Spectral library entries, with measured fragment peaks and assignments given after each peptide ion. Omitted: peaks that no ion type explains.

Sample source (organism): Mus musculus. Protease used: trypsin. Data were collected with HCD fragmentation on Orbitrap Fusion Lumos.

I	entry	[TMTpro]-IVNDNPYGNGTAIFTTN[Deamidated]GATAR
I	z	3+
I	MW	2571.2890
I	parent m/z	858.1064
120.081  3 <imm. F>; 136.076  5 <imm. Y>; 175.119  12 <y1>; 203.103  3 <int. TT>; 212.103  4 <int. NP>
230.077  5 <int. ND>; 233.129  16 <int. PY-28>; 261.124  4 <int. PY>; 305.214  6 <whole tag>; 318.145  6 <int. PYG>
330.178  3 <y3-17>; 344.120  3 <int. NDN>; 390.304  9 <a1>; 418.241  3 <y4>; 418.299  36 <b1>
432.189  6 <int. NPYG>; 457.256  3 <y5-18>; 475.263  70 <y5>; 489.210  4 <int. PYGNG>; 517.368  25 <b2>
590.291  16 <y6>; 631.410  14 <b3>; 691.338  13 <y7>; 746.438  36 <b4>; 792.385  23 <y8>
832.485  7 <a5>; 842.472  5 <b5-18>; 843.455  9 <b5-17>; 860.481  100 <b5>; 921.445  4 <y9-18>
939.454  45 <y9>; 1052.538  25 <y10>; 1092.602  3 <a7>; 1103.572  3 <b7-17>; 1120.599  8 <b7>
1123.575  18 <y11>; 1177.624  4 <b8>; 1224.626  6 <y12>; 1281.644  7 <y13>; 1282.647  7 <y13 13C>
1435.693  3 <y15-17>; 1452.713  6 <y15>; 1453.713  6 <y15 13C>
//
Probability: 0.99

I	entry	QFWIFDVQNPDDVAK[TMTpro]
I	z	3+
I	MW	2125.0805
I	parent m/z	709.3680
120.081  17 <imm. F>; 159.092  25 <imm. W>; 243.108  6 <int. QN>; 248.139  14 <a2>; 276.134  10 <b2>
305.214  21 <whole tag>; 328.114  44 <int. PDD>; 427.181  6 <int. PDDV>; 442.157  6 <int. NPDD>; 444.200  7 <b3-18>
445.187  13 <b3-17>; 451.320  100 <y1>; 462.212  18 <b3>; 522.357  91 <y2>; 557.286  7 <b4-18>
558.272  10 <b4-17>; 575.298  9 <b4>; 621.427  27 <y3>; 736.453  14 <y4>; 819.384  13 <b6-18>
837.396  7 <b6>; 851.479  7 <y5>; 948.531  17 <y6>
//
Probability: 0.99